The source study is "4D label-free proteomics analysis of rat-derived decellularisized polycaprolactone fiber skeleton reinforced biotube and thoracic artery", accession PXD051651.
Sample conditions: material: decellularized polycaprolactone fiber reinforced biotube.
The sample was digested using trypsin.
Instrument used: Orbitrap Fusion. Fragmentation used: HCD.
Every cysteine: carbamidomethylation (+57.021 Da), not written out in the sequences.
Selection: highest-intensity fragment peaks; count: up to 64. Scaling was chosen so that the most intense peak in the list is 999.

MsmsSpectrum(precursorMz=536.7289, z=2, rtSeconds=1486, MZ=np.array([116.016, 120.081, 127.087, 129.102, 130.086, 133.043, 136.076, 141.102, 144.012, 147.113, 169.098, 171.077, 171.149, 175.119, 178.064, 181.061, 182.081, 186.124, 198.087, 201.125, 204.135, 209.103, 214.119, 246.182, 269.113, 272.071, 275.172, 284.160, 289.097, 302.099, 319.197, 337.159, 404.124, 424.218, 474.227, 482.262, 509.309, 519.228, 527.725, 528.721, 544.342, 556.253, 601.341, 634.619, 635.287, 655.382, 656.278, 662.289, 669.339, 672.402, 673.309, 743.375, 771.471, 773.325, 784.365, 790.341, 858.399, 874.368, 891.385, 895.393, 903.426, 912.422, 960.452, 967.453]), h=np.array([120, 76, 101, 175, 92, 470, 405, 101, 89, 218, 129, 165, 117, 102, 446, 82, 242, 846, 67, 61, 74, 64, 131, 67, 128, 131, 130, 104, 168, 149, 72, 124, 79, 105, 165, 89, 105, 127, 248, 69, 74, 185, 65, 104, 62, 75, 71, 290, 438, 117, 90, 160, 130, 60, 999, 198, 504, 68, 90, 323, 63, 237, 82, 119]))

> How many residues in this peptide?
Residue count: 8.

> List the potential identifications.
CQDLRMSY (0.99)

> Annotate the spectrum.
784.365: y6
133.043: a1
669.339: y5
136.076: Y immonium
895.393: y7-NH3
527.725: p-H2O²⁺
182.081: y1
912.422: y7
556.253: y4
289.097: b2
272.071: b2-NH3
269.113: y2
337.159: b5²⁺
673.309: b5
891.385: b7
404.124: b3
656.278: b5-NH3

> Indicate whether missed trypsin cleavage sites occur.
Yes, 1: after R5.